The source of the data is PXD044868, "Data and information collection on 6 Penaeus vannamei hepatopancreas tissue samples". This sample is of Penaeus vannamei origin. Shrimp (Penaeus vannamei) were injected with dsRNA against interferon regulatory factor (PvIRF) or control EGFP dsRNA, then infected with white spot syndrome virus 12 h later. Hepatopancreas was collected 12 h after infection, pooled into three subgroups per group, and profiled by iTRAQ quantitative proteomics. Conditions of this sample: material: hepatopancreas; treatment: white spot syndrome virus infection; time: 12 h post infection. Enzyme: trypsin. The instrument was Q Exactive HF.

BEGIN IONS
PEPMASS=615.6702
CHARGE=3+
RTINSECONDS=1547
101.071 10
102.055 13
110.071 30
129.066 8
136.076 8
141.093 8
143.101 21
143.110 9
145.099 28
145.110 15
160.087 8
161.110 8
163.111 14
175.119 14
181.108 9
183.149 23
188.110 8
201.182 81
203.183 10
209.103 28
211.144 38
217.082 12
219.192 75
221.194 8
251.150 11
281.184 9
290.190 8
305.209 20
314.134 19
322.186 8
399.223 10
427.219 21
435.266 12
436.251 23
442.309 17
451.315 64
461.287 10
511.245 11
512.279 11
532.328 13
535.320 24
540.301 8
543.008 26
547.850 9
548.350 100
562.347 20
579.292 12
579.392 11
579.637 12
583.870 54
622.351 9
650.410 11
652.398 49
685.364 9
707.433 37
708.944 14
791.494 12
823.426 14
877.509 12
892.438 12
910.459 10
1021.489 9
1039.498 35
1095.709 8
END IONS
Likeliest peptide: [+304.2054]-MVSSGGSEVGAQK[+304.2054] (firm, 99%)
Modifications: an iTRAQ 8-plex tag on the N-terminus and an iTRAQ 8-plex tag on K13
Molecular formula: C63[13C]14H133N21[15N]2O26S
Theoretical neutral mass: 1843.9923 Da
Precursor mass error: -1.9 ppm
Bonds covered: 11 of 12
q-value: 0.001
Protein's organism: Penaeus vannamei
Neutral mass: 1843.989 Da
Order taken from the database: S4-G5
What each peak is:
mz,ion
101.071,immonium Q
102.055,immonium E
290.190,y2^2
305.209,tag ion
436.251,b1
451.315,y1
535.320,b2
540.301,y8^2
562.347,y2-NH3
622.351,b3
650.410,y3
707.433,y4
823.426,b6
892.438,b7-H2O
910.459,b7
1021.489,b8-H2O
1039.498,b8